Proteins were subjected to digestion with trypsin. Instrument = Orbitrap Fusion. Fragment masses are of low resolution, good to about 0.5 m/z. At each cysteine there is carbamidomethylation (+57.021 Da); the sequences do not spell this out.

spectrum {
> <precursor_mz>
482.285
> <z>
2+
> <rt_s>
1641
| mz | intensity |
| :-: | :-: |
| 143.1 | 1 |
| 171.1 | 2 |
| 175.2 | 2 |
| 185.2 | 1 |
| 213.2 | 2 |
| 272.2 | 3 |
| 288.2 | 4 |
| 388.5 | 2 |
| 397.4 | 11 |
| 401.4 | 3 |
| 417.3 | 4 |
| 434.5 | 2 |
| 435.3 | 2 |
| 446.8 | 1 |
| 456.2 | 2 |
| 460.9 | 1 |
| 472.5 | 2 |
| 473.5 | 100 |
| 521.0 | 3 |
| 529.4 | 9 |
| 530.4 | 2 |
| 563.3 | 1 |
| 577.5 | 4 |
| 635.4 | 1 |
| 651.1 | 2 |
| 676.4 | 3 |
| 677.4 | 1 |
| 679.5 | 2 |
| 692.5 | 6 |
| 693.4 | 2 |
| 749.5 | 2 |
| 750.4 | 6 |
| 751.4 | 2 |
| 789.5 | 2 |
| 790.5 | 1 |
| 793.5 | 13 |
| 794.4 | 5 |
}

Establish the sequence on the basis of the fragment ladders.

Precursor m/z 482.285, charge 2+, neutral mass 962.555 Da.

y series read C-terminus first; origin at water plus a proton (19.018):
y1 175.2: +156.2 = R
y2 288.2: +113.0 = L/I
y3 401.4: +113.2 = L/I
y4 472.5: +71.1 = A
y5 529.4: +56.9 = G
y6 692.5: +163.1 = Y
y7 793.5: +101.0 = T
MH+ minus the last y ion: 170.1 = a gap (could be A + V, or G + L/I, in either order)

b series, read from the N-terminus, starting from a proton (1.007):
b2 171.1: +170.1 = a gap (could be A + V, or G + L/I, in either order)
b3 272.2: +101.1 = T
b4 435.3: +163.1 = Y
b? 563.3: +128.0 = a gap (could be K/Q, or A + G, in either order)
b? 676.4: +113.1 = L/I
b? 789.5: +113.1 = L/I
Last b ion to MH+ minus water: 156.1 = R

These steps get as far as <gap 170.1>TYGALLR, leaving the gaps open. Mass does not tell L from I, so L stands for either.

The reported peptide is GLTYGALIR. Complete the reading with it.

170.1 Da is GL, whose residues add up to 170.106.
Calculated mass 962.555 Da; observed 962.555 Da.

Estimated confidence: high, 99%
Peak assignments:
m/z 175.2: y(1)
m/z 288.2: y(2)
m/z 401.4: y(3)
m/z 472.5: y(4)
m/z 529.4: y(5)
m/z 692.5: y(6)
m/z 793.5: y(7)
m/z 397.4: y(7)^2+
m/z 171.1: b(2)
m/z 272.2: b(3)
m/z 435.3: b(4)
m/z 563.3: b(6)
m/z 676.4: b(7)
m/z 789.5: b(8)
m/z 417.3: b(4)-H2O
m/z 473.5: precursor-H2O^2+
m/z 530.4: y(5) 13C
m/z 677.4: b(7) 13C
m/z 693.4: y(6) 13C
m/z 790.5: b(8) 13C
m/z 794.4: y(7) 13C